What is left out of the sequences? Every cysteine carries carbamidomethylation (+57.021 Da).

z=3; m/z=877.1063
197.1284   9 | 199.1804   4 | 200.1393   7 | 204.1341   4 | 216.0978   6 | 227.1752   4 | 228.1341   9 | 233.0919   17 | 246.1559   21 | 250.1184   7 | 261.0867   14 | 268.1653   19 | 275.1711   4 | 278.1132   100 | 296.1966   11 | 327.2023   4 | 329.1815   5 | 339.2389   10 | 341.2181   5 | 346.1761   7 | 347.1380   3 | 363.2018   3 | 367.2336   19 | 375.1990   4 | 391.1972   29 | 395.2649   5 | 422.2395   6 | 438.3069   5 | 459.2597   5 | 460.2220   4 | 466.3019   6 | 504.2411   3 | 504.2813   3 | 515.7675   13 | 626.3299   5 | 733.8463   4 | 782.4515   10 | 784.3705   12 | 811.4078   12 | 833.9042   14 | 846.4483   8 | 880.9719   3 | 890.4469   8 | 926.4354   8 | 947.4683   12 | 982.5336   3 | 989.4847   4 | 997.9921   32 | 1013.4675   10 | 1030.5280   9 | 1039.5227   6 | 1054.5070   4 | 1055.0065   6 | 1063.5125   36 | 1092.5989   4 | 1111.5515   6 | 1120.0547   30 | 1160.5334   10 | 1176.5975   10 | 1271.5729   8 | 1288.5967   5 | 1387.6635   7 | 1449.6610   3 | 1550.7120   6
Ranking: {"YNILMTNLVTSAYDEQLREEAR": "almost certain"}
PTMs: none
Theoretical neutral mass: 2628.2854 Da
Matched intensity: 59%
Observed mass: 2628.297 Da
Order taken from the database: Y1-N2, S11-D14, E15-R18, A21-R22
Peak identities: 199.1804 IL-CO internal, 200.1393 NI-CO internal, 216.0978 TN internal, 227.1752 IL internal, 228.1341 NI internal, 246.1559 y2, 250.1184 a2, 261.0867 b2-NH3, 278.1132 b2, 327.2023 NLV internal, 329.1815 TNL internal, 341.2181 NIL internal, 347.1380 MTN internal, 363.2018 a3, 375.1990 y3, 391.1972 b3, 459.2597 ILMT internal, 460.2220 LMTN internal, 504.2411 y4, 504.2813 b4, 515.7675 y8++, 733.8463 y12++, 784.3705 y13++, 833.9042 y14++, 890.4469 y15++, 947.4683 y16++, 989.4847 y17-NH3++, 997.9921 y17++, 1030.5280 y8, 1120.0547 y19++, 1176.5975 y20++, 1449.6610 y12-NH3, 1550.7120 y13-NH3

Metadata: The sample was prepared from Aliivibrio salmonicida LFI1238. Experimental condition: strain: LFI1238; medium: minimal medium with 1% beta-chitin as sole carbon source; time: mid-exponential phase. Digested with trypsin. The peptide ions were fragmented by HCD; the mass spectrometer was Q Exactive.